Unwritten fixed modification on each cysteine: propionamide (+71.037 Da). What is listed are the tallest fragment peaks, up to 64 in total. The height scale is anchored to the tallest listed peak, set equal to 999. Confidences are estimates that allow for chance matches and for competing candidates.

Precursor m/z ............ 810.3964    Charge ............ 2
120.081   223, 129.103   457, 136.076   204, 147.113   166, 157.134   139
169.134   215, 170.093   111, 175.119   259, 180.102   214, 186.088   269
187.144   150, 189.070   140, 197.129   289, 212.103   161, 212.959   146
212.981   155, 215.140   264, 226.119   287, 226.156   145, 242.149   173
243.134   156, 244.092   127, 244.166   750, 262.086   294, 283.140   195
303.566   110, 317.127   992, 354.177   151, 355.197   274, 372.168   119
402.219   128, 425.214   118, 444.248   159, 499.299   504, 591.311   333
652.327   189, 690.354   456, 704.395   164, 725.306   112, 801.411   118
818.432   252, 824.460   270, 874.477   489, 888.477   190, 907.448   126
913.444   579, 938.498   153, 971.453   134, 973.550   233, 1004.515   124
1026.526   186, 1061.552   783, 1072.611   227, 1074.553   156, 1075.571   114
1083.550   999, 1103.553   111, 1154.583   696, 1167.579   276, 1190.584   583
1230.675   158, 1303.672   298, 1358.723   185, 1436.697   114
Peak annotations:
m/z 147.113: y1
m/z 244.166: y2
m/z 444.248: y4
m/z 591.311: y5
m/z 818.432: y7
m/z 1004.515: y8
m/z 1061.552: y9
m/z 1190.584: y10
m/z 1303.672: y11
m/z 652.327: y11²⁺
m/z 189.070: b2
m/z 317.127: b3
m/z 129.103: y1-H2O
m/z 226.156: y2-H2O
m/z 355.197: y3-H2O
m/z 801.411: y7-NH3
m/z 372.168: internal GWQ
m/z 120.081: immonium F
Top hit: MGQLEGWQVFAEPK, probability 99%
Monoisotopic mass: 1618.7814 Da; Mass error: -1.9 ppm; Matched intensity: 36%; Bonds covered: 10 of 13; Species: Bos taurus; Residues whose order the peaks leave open: M1-G2, Q8-V9, A11-E12
Further peaks fit a co-eluting peptide: LAGPQAGLGEYLFER (2+), giving y1 175.119, b3 242.149, y7 913.444, y8 1026.526, y9 1083.550, y10 1154.583

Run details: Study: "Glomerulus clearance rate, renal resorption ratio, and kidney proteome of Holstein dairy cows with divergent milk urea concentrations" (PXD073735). The sample was sourced from Bos taurus. Experimental condition: strain: German Holstein; material: kidney cortex and medulla; medium: total mixed ration, 15% crude protein. Digested with trypsin. What were the spectra measured on? Q Exactive HF.